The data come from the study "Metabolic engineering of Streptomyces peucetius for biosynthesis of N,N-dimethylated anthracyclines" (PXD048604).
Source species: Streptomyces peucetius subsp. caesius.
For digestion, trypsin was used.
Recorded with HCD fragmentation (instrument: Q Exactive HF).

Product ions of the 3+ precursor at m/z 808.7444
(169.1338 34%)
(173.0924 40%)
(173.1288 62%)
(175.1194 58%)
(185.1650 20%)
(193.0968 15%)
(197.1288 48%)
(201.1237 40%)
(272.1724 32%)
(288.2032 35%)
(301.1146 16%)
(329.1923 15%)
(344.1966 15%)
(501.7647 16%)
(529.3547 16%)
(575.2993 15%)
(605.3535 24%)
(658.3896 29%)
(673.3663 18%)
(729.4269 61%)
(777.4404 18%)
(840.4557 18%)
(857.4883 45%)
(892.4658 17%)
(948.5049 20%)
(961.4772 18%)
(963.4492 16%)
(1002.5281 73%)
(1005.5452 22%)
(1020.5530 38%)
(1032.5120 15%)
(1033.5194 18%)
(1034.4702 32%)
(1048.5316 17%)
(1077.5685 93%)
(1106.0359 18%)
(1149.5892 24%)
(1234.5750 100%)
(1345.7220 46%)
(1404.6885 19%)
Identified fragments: b12 at 1234.58 | y9 at 1077.57 | y8-H2O at 1002.53 | a2 at 173.13 | y6 at 729.43 | y1 at 175.12 | y7 at 857.49 | b2 at 201.12 | y8 at 1020.55 | y2 at 288.20 | y5 at 658.39 | b14 at 1404.69 | b9 at 961.48 | y7-NH3 at 840.46 | y18^2 at 1033.52
Putative IDs:
1) SLASRPAYDSADIGYQAEQLLR	98%
Mass error: +1.3 ppm | From protein: Large Ala/Glu-rich protein (OGH68_25180, A0ABY6IBR4) | Organism: Streptomyces peucetius | Precursor neutral mass: 2423.211 Da | Order not shown by the fragments: S1-L2, A3-S4, R5-D9, S10-D12, E18-L20